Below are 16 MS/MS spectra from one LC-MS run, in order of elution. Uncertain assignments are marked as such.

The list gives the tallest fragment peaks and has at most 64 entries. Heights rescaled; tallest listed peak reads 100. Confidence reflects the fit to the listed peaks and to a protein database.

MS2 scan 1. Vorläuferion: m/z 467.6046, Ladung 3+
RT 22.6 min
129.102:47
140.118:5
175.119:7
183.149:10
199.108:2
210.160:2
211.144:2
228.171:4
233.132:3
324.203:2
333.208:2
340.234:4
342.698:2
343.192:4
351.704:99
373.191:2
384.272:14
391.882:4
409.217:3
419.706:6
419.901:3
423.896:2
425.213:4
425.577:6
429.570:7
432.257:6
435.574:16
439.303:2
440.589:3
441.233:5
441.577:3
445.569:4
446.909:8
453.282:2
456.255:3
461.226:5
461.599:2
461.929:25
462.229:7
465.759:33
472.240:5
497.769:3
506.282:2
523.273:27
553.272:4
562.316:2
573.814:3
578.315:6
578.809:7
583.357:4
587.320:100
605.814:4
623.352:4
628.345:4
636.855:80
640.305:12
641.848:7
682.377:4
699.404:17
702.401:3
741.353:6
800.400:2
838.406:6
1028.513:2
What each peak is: 175.12: y1, 432.26: y4, 702.40: y6, 351.70: y6^2+, 409.22: y7^2+, 465.76: y8^2+, 523.27: y9^2+, 587.32: y10^2+, 391.88: y10^3+, 636.86: y11^2+, 228.17: b2, 699.40: b6, 342.70: y6-18^2+, 343.19: y6-17^2+, 800.40: y7-17, 1028.51: y9-17, 578.32: y10-18^2+, 578.81: y10-17^2+, 628.35: y11-17^2+, 210.16: b2-18, 211.14: b2-17, 453.28: b4-18, 682.38: b6-17, 461.60: p-18^3+, 461.93: p-17^3+, 472.24: internal-KDLD
Peptide candidates:
* KVKDLDNRGLSR [99%]
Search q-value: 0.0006

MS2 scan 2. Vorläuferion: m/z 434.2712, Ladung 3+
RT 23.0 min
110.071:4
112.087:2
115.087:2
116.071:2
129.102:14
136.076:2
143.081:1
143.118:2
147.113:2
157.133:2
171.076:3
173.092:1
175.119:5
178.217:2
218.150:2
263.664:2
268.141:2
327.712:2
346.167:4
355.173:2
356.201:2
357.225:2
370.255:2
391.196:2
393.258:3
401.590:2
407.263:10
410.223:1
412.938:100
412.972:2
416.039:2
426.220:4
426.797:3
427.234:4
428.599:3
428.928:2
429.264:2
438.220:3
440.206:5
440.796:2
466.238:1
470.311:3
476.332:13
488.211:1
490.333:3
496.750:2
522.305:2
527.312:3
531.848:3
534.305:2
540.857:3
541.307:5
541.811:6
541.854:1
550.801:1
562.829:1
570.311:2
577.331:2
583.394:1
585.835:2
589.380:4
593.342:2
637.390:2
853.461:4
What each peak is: 175.12: y1, 534.31: y4, 263.66: b4^2+, 327.71: b5^2+, 440.80: b7^2+, 490.33: b8^2+, 357.23: y3-64, 470.31: y4-64, 583.39: y5-64, 637.39: b5-17, 412.94: p-64^3+, 428.60: p-17^3+, 112.09: imm R-17
Peptide candidates:
* RVRNKLIVM(+15.99)R [90%]
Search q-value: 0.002

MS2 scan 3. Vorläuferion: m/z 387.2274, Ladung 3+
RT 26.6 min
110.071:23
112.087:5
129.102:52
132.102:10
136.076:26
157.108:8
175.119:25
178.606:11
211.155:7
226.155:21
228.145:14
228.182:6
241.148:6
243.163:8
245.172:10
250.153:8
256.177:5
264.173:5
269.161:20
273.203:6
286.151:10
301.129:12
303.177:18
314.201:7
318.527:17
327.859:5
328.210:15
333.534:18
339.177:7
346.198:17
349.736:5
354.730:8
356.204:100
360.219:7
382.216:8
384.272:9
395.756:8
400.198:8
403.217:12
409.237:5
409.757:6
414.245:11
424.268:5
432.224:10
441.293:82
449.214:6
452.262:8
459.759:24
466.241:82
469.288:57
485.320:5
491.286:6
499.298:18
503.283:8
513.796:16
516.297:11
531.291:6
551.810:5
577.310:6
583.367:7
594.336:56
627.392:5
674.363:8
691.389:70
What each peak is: 175.12: y1, 303.18: y2, 466.24: y3, 594.34: y4, 691.39: y5, 346.20: y5^2+, 228.15: b2, 356.20: b3, 178.61: b3^2+, 469.29: b4, 157.11: y1-18, 286.15: y2-17, 449.21: y3-17, 577.31: y4-17, 674.36: y5-17, 339.18: b3-17, 452.26: b4-17, 328.21: a3, 441.29: a4, 226.16: internal-PK, 112.09: imm R-17, 136.08: imm Y
Peptide candidates:
* RAQLPKYQR [99%]
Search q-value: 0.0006
Another precursor seems to contribute: RVKDKVYHL (3+), giving 132.10: y1, 256.18: b2, 269.16: y2, 384.27: b3, 432.22: y3, 499.30: b4, 531.29: y4, 627.39: b5

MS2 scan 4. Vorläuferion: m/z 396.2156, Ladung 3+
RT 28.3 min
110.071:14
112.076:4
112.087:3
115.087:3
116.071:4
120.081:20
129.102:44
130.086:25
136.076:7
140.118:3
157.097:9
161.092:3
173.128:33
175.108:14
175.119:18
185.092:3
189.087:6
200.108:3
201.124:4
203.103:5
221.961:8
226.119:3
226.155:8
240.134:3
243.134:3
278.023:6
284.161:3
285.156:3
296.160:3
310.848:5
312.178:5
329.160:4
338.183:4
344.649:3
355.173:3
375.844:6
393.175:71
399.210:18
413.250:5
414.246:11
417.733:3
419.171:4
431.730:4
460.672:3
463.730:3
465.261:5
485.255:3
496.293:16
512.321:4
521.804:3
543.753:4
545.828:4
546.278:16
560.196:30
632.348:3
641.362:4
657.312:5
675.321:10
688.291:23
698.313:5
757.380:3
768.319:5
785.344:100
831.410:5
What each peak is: 175.12: y1, 312.18: y2, 399.21: y3, 200.11: y3^2+, 546.28: y4, 675.32: y5, 831.41: y7, 413.25: b4, 512.32: b5, 641.36: b6, 657.31: y5-18, 329.16: y5-18^2+, 110.07: imm H, 112.09: imm R-17, 120.08: imm F
Peptide candidates:
* KVQGVEFSHR [99%]
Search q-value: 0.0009

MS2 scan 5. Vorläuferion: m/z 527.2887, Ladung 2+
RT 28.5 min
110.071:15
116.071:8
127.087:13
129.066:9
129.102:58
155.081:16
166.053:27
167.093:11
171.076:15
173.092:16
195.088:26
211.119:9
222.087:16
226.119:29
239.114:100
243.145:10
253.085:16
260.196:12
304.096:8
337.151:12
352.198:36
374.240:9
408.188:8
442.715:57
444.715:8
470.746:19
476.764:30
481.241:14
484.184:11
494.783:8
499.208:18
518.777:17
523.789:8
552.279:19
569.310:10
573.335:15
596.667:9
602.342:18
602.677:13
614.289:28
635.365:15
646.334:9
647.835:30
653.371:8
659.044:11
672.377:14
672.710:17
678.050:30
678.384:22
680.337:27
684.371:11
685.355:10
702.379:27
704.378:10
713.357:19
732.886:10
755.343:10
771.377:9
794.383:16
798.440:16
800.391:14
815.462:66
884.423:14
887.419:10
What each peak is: 260.20: y2, 374.24: y3, 573.34: y5, 702.38: y6, 815.46: y7, 476.76: y8^2+, 239.11: b2, 352.20: b3, 481.24: b4, 552.28: b5, 680.34: b6, 794.38: b7, 684.37: y6-18, 685.36: y6-17, 798.44: y7-17, 211.12: a2, 518.78: p-17^2+, 110.07: imm H
Peptide candidates:
* THLEAQNKI [75%]
* THIEAQNKI [20%]
Mass alone cannot separate the I and L versions.

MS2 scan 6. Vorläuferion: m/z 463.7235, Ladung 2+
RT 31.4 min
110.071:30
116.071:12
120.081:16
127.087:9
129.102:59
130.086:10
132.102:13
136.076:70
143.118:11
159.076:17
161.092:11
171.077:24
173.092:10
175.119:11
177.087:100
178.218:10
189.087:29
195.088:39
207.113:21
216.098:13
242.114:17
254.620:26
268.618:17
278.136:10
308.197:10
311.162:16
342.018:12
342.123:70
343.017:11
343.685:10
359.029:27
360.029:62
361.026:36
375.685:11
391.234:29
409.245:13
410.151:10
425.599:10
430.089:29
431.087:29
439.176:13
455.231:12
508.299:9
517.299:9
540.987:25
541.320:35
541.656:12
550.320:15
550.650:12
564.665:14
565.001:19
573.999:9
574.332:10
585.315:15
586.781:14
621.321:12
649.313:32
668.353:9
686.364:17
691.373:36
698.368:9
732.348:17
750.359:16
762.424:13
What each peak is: 177.09: y2, 278.14: y3, 195.09: b2, 342.12: b3, 439.18: b4, 268.62: b5^2+, 649.31: b6, 750.36: b7, 375.69: b7^2+, 159.08: y2-18, 585.32: b6-64, 686.36: b7-64, 621.32: a6, 308.20: internal-PPL, 409.25: internal-PPLT, 455.23: internal-M(+15.99)PPL, 110.07: imm H
Peptide candidates:
* GHM(+15.99)PPLTSA [99%]
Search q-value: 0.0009

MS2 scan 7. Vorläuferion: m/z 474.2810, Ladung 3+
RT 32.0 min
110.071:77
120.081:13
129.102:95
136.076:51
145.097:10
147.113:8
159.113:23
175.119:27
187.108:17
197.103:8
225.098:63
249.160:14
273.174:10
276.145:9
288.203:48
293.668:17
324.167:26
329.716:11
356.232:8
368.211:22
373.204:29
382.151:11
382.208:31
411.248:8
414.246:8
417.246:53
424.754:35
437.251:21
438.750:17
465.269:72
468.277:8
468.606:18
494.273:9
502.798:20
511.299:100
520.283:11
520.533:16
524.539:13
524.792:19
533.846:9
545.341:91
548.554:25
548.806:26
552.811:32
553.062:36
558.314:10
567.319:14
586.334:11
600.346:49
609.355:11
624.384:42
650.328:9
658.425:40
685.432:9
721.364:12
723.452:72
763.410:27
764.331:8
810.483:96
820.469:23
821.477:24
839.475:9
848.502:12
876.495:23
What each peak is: 175.12: y1, 288.20: y2, 417.25: y3, 545.34: y4, 273.17: y4^2+, 658.43: y5, 329.72: y5^2+, 411.25: y6^2+, 187.11: b2, 600.35: b5, 763.41: b6, 382.21: b6^2+, 876.50: b7, 438.75: b7^2+, 502.80: b8^2+, 567.32: b9^2+, 609.36: y9-17^2+, 373.20: b6-18^2+, 558.31: b9-18^2+, 159.11: a2, 848.50: a7, 468.28: p-18^3+, 468.61: p-17^3+, 414.25: internal-REK, 136.08: imm Y
Peptide candidates:
* SVREKYLKEIR [99%]
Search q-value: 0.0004

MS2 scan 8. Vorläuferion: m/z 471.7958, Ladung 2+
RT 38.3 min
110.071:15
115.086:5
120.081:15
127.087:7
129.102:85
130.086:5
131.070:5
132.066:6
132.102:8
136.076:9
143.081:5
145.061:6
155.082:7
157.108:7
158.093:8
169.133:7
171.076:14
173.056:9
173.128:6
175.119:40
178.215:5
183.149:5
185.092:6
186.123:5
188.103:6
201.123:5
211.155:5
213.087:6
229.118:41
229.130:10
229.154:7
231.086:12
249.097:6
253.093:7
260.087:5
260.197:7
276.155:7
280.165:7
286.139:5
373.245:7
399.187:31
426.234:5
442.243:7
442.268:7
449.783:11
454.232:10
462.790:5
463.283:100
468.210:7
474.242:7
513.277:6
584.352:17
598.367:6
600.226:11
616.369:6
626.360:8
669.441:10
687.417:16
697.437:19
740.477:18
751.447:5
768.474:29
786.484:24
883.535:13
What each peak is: 175.12: y1, 687.42: y6, 786.48: y7, 584.35: b5, 697.44: b6, 768.47: b7, 157.11: y1-18, 158.09: y1-17, 229.13: y2-17, 751.45: b7-17, 669.44: a6, 740.48: a7, 462.79: p-18^2+, 463.28: p-17^2+, 442.27: internal-NLTI
Peptide candidates:
* RVNLTIAR [65%]
* RVIGTAVAR [15%]
* RVASALVAR [15%]
Different peptides fit this precursor.

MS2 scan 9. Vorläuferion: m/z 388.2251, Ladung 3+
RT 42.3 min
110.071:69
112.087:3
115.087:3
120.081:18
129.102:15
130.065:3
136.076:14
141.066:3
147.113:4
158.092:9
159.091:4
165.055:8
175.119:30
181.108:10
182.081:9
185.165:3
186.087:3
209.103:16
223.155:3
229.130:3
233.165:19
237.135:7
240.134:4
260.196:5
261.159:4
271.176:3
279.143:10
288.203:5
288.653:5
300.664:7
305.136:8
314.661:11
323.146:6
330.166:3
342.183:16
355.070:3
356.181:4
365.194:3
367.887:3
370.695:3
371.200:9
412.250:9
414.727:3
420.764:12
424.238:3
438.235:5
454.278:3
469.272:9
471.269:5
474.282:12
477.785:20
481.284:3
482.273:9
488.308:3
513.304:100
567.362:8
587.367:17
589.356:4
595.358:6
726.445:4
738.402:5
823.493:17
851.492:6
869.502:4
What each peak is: 175.12: y1, 288.20: y2, 474.28: y3, 587.37: y4, 420.76: y6^2+, 477.79: y7^2+, 513.30: y8^2+, 209.10: b2, 323.15: b3, 288.65: b5^2+, 438.24: b7^2+, 158.09: y1-17, 271.18: y2-17, 229.13: y3-17^2+, 726.45: y5-17, 823.49: y6-17, 412.25: y6-17^2+, 469.27: y7-17^2+, 305.14: b3-18, 181.11: a2, 186.09: internal-AN, 110.07: imm H, 112.09: imm R-17, 159.09: imm W
Peptide candidates:
* HANPRLWLR [99%]
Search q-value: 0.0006

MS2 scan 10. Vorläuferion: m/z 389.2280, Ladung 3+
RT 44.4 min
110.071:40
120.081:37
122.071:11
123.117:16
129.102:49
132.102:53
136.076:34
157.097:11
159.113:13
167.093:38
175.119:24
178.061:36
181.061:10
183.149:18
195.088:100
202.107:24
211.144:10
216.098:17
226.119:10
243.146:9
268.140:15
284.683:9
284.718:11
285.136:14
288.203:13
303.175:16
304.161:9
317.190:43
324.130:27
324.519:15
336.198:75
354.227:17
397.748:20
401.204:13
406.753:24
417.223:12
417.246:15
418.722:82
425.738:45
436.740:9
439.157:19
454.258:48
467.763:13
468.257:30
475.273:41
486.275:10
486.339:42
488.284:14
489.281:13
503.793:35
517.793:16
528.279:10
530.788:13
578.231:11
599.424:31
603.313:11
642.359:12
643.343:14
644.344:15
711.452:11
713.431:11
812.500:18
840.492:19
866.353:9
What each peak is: 132.10: y1, 486.34: y4, 599.42: y5, 195.09: b2, 324.13: b3, 439.16: b4, 418.72: b7^2+, 468.26: b8^2+, 517.79: b9^2+, 167.09: a2, 110.07: imm H
Peptide candidates:
* GHEDKIRVVL [99%]
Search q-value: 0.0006

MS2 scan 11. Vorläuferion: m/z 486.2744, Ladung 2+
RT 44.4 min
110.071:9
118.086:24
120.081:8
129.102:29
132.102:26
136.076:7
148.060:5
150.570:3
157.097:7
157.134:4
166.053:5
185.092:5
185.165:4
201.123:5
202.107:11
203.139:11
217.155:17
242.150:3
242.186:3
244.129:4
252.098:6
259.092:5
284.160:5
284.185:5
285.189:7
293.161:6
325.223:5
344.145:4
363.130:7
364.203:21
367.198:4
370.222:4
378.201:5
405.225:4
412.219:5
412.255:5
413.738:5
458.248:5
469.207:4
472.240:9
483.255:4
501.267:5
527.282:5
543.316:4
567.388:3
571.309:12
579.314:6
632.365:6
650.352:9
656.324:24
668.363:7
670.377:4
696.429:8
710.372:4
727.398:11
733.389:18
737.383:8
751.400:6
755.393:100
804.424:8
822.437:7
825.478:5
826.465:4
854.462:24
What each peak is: 118.09: y1, 217.16: y2, 185.09: b2, 284.16: b3, 412.26: b4, 527.28: b5, 656.32: b6, 755.39: b7, 378.20: b7^2+, 854.46: b8, 670.38: y6-18, 737.38: b7-18, 157.10: a2, 727.40: a7, 826.47: a8, 325.22: internal-PVK, 344.15: internal-DEV, 472.24: internal-VKDE, 668.36: internal-PVKDEV
Peptide candidates:
* SPVKDEVVV [99%]
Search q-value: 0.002

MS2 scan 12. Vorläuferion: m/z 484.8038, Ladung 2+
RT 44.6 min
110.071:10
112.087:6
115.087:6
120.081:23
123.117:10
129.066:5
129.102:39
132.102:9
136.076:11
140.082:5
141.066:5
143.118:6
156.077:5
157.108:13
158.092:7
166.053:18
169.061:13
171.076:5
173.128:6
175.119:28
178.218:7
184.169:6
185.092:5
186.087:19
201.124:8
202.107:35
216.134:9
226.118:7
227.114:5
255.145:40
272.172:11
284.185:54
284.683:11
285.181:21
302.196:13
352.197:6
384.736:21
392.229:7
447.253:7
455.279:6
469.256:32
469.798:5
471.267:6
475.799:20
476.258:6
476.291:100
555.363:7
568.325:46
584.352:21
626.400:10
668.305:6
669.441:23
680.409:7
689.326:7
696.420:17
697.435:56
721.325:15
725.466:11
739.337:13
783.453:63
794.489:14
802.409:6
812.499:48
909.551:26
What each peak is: 175.12: y1, 272.17: y2, 555.36: y5, 626.40: y6, 725.47: y7, 812.50: y8, 471.27: b5, 584.35: b6, 697.44: b7, 794.49: b8, 157.11: y1-18, 158.09: y1-17, 255.15: y2-17, 227.11: b2-17, 680.41: b7-17, 669.44: a7, 475.80: p-18^2+, 476.29: p-17^2+, 112.09: imm R-17
Peptide candidates:
* RSVAGLLPR [99%]
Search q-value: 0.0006

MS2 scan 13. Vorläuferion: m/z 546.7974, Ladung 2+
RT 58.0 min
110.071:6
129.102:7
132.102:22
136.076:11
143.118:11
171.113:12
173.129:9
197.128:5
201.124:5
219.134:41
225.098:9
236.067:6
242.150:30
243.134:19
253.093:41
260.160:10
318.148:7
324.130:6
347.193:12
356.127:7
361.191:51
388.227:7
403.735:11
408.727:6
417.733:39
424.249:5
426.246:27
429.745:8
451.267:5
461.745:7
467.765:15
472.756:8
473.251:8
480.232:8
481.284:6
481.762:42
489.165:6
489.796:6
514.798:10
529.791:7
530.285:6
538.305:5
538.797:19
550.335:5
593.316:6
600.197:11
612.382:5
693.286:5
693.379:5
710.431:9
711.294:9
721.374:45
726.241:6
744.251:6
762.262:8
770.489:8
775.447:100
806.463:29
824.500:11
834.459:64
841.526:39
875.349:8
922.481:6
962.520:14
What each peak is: 451.27: y3, 550.34: y4, 775.45: y6, 388.23: y6^2+, 922.48: y7, 461.75: y7^2+, 171.11: b2, 318.15: b3, 429.75: y7-64^2+, 143.12: a2, 514.80: p-64^2+, 136.08: imm Y
Peptide candidates:
* GLM(+15.99)PQVLRY [98%]
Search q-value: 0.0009
Another precursor seems to contribute: DHARLQLQL (2+), giving 132.10: y1, 253.09: b2, 260.16: y2, 324.13: b3, 480.23: b4, 593.32: b5, 721.37: b6, 770.49: y6, 834.46: b7, 841.53: y7, 962.52: b8

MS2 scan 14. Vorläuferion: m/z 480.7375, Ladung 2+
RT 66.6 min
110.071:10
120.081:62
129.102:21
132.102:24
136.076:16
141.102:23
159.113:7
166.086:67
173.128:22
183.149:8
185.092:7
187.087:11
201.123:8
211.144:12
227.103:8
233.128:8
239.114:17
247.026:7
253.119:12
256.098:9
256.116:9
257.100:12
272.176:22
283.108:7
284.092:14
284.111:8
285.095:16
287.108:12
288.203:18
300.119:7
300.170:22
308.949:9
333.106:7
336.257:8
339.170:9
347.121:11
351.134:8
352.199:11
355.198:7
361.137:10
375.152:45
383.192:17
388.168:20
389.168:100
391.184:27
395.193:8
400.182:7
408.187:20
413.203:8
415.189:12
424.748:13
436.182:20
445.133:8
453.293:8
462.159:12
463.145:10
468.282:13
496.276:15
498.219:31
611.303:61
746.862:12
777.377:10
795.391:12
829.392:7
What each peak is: 166.09: y1, 253.12: y2, 211.14: b2, 496.28: b5, 611.30: b6, 795.39: b8, 777.38: b8-18, 183.15: a2, 468.28: a5, 300.12: internal-DPS, 383.19: internal-PEGV, 498.22: internal-PEGVD, 120.08: imm F
Peptide candidates:
* LPEGVDPSF [99%]
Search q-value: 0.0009

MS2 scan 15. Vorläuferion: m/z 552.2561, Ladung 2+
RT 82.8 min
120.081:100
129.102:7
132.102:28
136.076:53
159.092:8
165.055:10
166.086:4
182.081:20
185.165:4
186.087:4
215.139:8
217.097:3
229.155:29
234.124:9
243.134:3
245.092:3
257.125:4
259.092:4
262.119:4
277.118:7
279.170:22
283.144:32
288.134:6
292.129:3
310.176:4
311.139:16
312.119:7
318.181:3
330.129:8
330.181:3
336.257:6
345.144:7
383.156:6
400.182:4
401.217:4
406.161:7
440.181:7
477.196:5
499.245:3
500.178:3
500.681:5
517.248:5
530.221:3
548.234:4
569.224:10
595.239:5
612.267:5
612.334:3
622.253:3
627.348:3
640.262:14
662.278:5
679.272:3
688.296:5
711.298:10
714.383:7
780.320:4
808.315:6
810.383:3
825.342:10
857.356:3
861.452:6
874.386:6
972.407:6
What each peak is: 132.10: y1, 279.17: y2, 311.14: b2, 440.18: b3, 569.22: b4, 640.26: b5, 711.30: b6, 825.34: b7, 972.41: b8, 622.25: b5-18, 808.32: b7-17, 283.14: a2, 612.27: a5, 186.09: internal-AN, 234.12: internal-NF-28, 257.13: internal-AAN, 259.09: internal-EE, 262.12: internal-NF, 277.12: internal-FE, 312.12: internal-EEA-18, 330.13: internal-EEA, 406.16: internal-FEE, 477.20: internal-FEEA, 120.08: imm F, 136.08: imm Y
Peptide candidates:
* YFEEAANFL [99%]
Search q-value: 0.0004

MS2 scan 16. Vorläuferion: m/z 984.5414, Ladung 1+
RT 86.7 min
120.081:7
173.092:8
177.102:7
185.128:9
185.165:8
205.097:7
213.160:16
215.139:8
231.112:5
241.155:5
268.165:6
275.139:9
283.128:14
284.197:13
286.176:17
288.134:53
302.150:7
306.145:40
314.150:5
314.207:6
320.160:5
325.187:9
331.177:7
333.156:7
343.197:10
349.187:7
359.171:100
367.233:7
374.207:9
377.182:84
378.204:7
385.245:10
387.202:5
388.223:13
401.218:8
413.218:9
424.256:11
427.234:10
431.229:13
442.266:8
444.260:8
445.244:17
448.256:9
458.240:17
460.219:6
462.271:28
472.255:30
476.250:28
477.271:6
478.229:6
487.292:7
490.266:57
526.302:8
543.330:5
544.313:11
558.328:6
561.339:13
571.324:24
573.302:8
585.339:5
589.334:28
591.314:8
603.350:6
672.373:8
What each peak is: 283.13: y2, 205.10: b2, 306.15: b3, 377.18: b4, 490.27: b5, 589.33: b6, 378.20: y3-18, 477.27: y4-18, 359.17: b4-18, 472.26: b5-18, 571.32: b6-18, 177.10: a2, 349.19: a4, 462.27: a5, 561.34: a6, 173.09: internal-TA, 185.13: internal-AI, 185.17: internal-IV-28, 213.16: internal-IV, 215.14: internal-LT, 268.17: internal-TAI-18, 284.20: internal-AIV, 286.18: internal-TAI, 302.15: internal-FTA-18, 314.21: internal-VLT, 320.16: internal-FTA, 385.25: internal-TAIV, 120.08: imm F
Peptide candidates:
* GFTAIVLTY [99%]
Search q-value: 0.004

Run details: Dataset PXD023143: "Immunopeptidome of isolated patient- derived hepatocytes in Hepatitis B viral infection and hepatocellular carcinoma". In terms of species, the sample is from Homo sapiens. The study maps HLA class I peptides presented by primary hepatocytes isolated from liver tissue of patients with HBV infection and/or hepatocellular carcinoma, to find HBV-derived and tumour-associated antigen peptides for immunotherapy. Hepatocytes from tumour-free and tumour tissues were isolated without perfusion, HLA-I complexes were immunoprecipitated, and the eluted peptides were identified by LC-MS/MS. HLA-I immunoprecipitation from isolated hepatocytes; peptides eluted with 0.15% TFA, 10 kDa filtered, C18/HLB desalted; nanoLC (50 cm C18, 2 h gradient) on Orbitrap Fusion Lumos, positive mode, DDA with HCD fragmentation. Take into account that no protease digestion was applied to these peptides. Fragment spectra were generated by HCD and measured on Orbitrap Fusion Lumos.